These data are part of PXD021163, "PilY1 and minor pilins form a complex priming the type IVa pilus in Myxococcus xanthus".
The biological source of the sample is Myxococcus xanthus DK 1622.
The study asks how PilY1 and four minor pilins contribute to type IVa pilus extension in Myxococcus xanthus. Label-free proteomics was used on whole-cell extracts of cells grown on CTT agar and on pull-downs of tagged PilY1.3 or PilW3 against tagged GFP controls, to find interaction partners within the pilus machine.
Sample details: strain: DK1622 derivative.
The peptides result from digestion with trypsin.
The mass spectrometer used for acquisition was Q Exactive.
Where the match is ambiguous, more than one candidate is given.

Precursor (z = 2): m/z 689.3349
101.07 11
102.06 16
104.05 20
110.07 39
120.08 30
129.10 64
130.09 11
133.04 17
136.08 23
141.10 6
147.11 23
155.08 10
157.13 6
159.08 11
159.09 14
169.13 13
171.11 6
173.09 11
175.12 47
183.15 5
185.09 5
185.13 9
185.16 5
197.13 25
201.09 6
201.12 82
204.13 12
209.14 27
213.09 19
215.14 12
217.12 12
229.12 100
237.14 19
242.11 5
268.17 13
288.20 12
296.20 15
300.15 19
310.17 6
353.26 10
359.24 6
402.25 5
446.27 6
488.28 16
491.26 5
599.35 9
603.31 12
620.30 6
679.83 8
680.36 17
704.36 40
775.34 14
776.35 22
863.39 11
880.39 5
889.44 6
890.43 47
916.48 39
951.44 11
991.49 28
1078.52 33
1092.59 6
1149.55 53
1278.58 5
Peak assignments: [(175.12, "y1"), (288.20, "y2"), (359.24, "y3"), (488.28, "y4"), (603.31, "y5"), (704.36, "y6"), (890.43, "y7"), (991.49, "y8"), (1078.52, "y9"), (1149.55, "y10"), (1278.58, "y11"), (229.12, "b2"), (300.15, "b3"), (201.12, "a2"), (157.13, "internal AL-CO"), (159.08, "internal AS"), (173.09, "internal EA-CO"), (185.13, "internal AL"), (201.09, "internal EA"), (102.06, "immonium E"), (159.09, "immonium W")]
Top hit: VEASTWTDEALR
Posterior probability: 99%
Monoisotopic mass: 1376.6572 Da
Intensity explained: 47%
Bonds covered: 11 of 11
Taxon: Myxococcus xanthus
Observed mass: 1376.655 Da